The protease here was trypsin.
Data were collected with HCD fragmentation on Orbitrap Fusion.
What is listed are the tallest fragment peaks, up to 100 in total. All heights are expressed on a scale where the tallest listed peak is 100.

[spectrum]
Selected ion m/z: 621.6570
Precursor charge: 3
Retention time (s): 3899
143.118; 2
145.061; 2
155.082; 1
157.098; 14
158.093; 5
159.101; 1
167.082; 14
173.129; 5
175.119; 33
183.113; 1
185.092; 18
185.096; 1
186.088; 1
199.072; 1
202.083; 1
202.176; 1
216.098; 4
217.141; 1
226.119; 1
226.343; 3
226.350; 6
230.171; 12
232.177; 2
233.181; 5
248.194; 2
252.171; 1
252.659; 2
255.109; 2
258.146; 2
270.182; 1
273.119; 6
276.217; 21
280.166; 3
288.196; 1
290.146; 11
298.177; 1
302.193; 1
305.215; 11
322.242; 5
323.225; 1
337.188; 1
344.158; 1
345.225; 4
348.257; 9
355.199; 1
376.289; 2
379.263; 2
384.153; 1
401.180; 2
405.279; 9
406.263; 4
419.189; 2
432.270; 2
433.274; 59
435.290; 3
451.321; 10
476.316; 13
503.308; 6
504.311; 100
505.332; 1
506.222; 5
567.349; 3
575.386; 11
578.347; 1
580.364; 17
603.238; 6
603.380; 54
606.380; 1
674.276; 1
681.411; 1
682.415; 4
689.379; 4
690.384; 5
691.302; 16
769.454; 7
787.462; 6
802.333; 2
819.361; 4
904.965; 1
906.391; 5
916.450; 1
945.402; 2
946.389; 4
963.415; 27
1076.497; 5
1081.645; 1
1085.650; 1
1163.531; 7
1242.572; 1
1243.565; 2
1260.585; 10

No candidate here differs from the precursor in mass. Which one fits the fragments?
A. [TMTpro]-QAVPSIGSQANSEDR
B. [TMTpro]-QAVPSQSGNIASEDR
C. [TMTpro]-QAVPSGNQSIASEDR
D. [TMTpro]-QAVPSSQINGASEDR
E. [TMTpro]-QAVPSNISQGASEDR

Answer A: [TMTpro]-QAVPSIGSQANSEDR.

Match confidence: high
Peaks accounted for:
mz,ion
145.061,int(GS)
157.098,int(PS-CO)
158.093,y(1)-NH3
167.082,int(PS-H2O)
175.119,y(1)
185.092,int(PS)
186.088,int(AN)
202.083,int(NS)
216.098,int(SQ)
258.146,int(SIG)
273.119,y(2)-NH3
280.166,int(PSI-H2O)
290.146,y(2)
298.177,int(PSI)
305.215,tag ion
344.158,int(GSQA)
355.199,int(AVPS)
401.180,y(3)-H2O
405.279,a(1)
419.189,y(3)
433.274,b(1)
476.316,a(2)
504.311,b(2)
506.222,y(4)
575.386,a(3)
603.238,y(5)-NH3
603.380,b(3)
674.276,y(6)-NH3
682.415,b(4)-H2O
691.302,y(6)
769.454,b(5)-H2O
787.462,b(5)
802.333,y(7)-NH3
819.361,y(7)
906.391,y(8)
945.402,y(9)-H2O
946.389,y(9)-NH3
963.415,y(9)
1076.497,y(10)
1163.531,y(11)
1242.572,y(12)-H2O
1243.565,y(12)-NH3
1260.585,y(12)